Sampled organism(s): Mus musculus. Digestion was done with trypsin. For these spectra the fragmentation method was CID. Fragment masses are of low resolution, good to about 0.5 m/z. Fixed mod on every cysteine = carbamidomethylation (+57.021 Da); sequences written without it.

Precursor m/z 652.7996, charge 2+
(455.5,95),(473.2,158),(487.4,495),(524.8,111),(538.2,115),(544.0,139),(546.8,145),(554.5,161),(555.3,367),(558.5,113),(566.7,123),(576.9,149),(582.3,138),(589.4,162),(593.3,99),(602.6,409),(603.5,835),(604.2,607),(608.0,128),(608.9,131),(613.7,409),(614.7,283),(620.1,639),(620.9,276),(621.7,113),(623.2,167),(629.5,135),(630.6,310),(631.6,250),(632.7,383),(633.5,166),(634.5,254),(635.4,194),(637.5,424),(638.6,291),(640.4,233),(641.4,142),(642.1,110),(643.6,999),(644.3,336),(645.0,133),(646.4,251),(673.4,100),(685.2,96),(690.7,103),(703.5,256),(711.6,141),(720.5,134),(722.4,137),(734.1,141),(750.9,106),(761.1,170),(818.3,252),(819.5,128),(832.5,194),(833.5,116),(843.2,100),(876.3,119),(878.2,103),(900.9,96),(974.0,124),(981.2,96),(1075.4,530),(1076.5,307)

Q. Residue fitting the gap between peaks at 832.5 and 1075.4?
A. gap=242.9; residue=tyrosine (Y) with phosphorylation; residue mass=243.0

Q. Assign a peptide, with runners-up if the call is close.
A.
1) TKY(ph)ETDAIQR	0.90
2) T(ph)KYETDAIQR	0.10

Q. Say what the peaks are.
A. 473.2 [b3+] | 487.4 [y4+] | 602.6 [y5+ or y9++] | 643.6 [parent-H2O++] | 703.5 [y6+ or b5+] | 818.3 [b6+] | 819.5 [b6+ 13C] | 832.5 [y7+] | 833.5 [y7+ 13C] | 1075.4 [y8+] | 1076.5 [y8+ 13C]

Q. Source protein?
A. Myosin-2 (Myh2, G3UW82), residues 1380 to 1389; number of other genes with the same peptide: 7.

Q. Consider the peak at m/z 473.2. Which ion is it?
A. m/z 473.2 represents b3+, namely the first 3 residues (TKY), charge 1+.

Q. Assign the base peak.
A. It is parent-H2O++ at m/z 643.6: the whole peptide after loss of water.

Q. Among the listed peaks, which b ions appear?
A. b3 and b6.